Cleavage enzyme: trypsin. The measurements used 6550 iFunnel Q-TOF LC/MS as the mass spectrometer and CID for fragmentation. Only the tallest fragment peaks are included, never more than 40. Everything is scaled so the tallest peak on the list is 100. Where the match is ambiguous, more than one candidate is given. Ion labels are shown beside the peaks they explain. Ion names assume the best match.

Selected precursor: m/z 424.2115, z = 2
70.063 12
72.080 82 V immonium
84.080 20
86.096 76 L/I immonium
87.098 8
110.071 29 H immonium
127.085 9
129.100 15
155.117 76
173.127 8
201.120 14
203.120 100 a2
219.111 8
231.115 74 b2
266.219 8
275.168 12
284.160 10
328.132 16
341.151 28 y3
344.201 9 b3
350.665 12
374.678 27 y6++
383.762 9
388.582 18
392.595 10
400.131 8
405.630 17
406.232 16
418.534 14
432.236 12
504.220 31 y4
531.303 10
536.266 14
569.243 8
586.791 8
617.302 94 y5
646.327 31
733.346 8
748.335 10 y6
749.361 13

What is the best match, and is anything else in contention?
VMLYHQG (0.85)

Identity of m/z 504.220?
You are looking at y4 at m/z 504.220, which corresponds to the last 4 residues (YHQG), charge 1+.

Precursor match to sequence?
The error is +3.1 ppm relative to the theoretical m/z of 424.2102.

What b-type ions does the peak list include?
b2 and b3.

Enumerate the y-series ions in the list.
y3, y4, y5 and y6.